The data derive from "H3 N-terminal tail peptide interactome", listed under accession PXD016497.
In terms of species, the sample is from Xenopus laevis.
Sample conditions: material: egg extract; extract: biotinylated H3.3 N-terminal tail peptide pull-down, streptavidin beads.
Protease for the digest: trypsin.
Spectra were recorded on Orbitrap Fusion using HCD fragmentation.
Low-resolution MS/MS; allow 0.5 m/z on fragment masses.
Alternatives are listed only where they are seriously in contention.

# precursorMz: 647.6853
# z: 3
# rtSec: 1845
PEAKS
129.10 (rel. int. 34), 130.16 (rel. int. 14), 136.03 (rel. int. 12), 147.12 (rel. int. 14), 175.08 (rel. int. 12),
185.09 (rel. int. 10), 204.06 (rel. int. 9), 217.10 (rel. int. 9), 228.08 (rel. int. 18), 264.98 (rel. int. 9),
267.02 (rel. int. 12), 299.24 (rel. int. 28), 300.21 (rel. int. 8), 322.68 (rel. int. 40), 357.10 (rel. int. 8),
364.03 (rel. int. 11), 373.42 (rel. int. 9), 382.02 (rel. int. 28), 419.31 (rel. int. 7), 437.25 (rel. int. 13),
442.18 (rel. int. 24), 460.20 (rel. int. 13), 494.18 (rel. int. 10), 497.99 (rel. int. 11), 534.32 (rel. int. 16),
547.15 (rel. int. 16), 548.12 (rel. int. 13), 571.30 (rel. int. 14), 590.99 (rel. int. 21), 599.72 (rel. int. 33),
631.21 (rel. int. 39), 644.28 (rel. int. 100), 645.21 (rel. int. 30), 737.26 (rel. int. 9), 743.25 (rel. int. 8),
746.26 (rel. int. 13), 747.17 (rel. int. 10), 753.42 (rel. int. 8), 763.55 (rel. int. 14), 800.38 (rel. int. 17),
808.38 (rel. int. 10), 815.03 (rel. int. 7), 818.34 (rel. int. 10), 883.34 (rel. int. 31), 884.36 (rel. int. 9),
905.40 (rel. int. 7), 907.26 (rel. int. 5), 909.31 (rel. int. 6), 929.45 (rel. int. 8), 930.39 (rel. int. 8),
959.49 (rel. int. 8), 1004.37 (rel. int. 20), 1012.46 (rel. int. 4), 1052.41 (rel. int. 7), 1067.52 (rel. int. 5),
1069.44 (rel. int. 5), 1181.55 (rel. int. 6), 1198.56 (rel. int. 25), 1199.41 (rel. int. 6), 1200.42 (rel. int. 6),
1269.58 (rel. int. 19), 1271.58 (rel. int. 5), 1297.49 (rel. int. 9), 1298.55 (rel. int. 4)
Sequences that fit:
1. KIRLENEEEGVPSTAIR | 99%
Monoisotopic mass: 1940.0327 Da | Precursor error: +0.7 ppm | Share of listed intensity explained: 45% | Precursor neutral mass: 1940.034 Da | Order not fixed by the main ion series: K1-E7, T14-I16
Peak identities: [(175.08, "y1"), (460.20, "y4"), (547.15, "y5"), (644.28, "y6"), (322.68, "y6^2"), (743.25, "y7"), (800.38, "y8"), (929.45, "y9"), (883.34, "b7"), (1012.46, "b8"), (571.30, "b9^2"), (1198.56, "b10"), (599.72, "b10^2"), (1297.49, "b11"), (737.26, "b6-NH3"), (1181.55, "b10-NH3"), (818.34, "b15-H2O^2"), (442.18, "y4-H2O or b7^2"), (645.21, "y6 isotope"), (884.36, "b7 isotope"), (1199.41, "b10 isotope"), (1298.55, "b11 isotope")]